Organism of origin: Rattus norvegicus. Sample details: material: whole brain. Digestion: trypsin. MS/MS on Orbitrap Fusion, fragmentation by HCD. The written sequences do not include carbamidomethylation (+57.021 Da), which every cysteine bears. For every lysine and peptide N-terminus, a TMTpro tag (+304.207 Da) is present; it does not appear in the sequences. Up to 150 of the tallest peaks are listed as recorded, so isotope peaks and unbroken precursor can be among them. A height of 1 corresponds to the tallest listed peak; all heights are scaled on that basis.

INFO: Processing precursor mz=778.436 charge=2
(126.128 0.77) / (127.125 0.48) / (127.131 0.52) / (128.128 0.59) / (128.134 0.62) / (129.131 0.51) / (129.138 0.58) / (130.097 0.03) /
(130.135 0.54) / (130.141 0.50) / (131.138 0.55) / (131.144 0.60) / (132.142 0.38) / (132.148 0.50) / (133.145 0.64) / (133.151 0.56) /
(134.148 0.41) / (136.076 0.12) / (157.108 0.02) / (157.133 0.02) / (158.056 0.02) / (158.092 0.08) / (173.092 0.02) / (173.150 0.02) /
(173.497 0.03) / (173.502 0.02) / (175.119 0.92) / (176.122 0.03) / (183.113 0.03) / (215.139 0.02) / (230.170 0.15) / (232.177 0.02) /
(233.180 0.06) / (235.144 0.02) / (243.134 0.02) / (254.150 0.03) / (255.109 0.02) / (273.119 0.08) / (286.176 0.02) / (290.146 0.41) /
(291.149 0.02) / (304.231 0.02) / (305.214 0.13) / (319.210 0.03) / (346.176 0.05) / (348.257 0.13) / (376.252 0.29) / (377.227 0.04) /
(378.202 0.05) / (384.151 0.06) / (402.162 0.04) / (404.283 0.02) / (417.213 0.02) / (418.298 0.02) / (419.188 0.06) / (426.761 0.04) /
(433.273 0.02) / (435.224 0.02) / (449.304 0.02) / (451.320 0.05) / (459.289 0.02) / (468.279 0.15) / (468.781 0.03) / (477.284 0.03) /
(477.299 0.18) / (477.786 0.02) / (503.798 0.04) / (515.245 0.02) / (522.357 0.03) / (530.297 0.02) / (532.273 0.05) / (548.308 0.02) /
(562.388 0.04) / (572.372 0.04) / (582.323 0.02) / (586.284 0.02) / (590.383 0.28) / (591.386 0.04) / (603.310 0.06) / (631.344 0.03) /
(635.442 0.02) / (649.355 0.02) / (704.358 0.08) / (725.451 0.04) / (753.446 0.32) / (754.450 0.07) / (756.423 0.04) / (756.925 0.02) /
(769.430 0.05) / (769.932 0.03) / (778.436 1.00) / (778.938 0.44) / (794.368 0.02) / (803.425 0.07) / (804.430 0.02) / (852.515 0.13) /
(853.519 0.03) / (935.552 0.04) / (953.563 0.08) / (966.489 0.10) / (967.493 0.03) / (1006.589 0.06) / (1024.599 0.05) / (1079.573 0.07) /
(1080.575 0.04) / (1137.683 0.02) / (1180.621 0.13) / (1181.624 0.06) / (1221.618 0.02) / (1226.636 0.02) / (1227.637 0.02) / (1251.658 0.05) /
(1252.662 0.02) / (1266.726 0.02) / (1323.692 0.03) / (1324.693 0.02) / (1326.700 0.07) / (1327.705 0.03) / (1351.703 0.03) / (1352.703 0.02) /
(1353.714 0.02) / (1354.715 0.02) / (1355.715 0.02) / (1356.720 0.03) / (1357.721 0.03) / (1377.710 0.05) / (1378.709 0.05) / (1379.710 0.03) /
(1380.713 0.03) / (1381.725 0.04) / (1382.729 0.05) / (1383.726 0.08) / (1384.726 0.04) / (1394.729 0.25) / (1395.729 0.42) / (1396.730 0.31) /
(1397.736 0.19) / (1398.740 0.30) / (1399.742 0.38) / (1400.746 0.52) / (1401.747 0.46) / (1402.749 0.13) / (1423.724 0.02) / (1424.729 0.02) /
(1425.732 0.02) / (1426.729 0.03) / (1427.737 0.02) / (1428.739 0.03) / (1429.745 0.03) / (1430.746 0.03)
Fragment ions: 175.119 (y1 +R), 290.146 (y2 +D), 419.188 (y3 +E), 532.273 (y4 +I), 603.310 (y5 +A), 704.358 (y6 +T), 803.425 (y7 +V), 966.489 (y8 +Y), 1079.573 (y9 +L), 1180.621 (y10 +T), 376.252 (b1 +A), 477.299 (b2 +T), 590.383 (b3 +L), 753.446 (b4 +Y), 852.515 (b5 +V), 953.563 (b6 +T), 1024.599 (b7 +A), 1137.683 (b8 +I), 1266.726 (b9 +E), 157.108 (y1-H2O), 158.092 (y1-NH3), 273.119 (y2-NH3), 402.162 (y3-NH3), 515.245 (y4-NH3), 586.284 (y5-NH3), 459.289 (b2-H2O), 572.372 (b3-H2O), 935.552 (b6-H2O), 1006.589 (b7-H2O), 348.257 (a1), 449.304 (a2), 562.388 (a3), 725.451 (a4), 769.430 (precursor-H2O++), 778.436 (precursor++), 173.092 (internal-TA), 215.139 (internal-TL), 243.134 (internal-IE), 286.176 (internal-TAI), 378.202 (internal-TLY), 435.224 (internal-YVTA), 136.076 (immonium Y), 305.214 (whole tag), 126.128 (reporter), 127.125 (reporter), 127.131 (reporter), 128.128 (reporter), 128.134 (reporter), 129.131 (reporter), 129.138 (reporter), 130.135 (reporter), 130.141 (reporter), 131.138 (reporter), 131.144 (reporter), 132.142 (reporter), 132.148 (reporter), 133.145 (reporter), 133.151 (reporter), 134.148 (reporter), 176.122 (y1 13C), 291.149 (y2 13C), 591.386 (b3 13C), 754.450 (b4 13C), 769.932 (precursor-H2O++ 13C), 778.938 (precursor++ 13C), 804.430 (y7 13C), 853.519 (b5 13C), 967.493 (y8 13C), 1080.575 (y9 13C), 1181.624 (y10 13C)
Hits:
#1 ATLYVTAIEDR	0.99
Mods: only the fixed ones
Elemental formula: C63[13C]7H115N15[15N]2O22
Calculated mass: 1554.8578 Da
Explained intensity: 74%
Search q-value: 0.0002
Order not fixed by the main ion series: none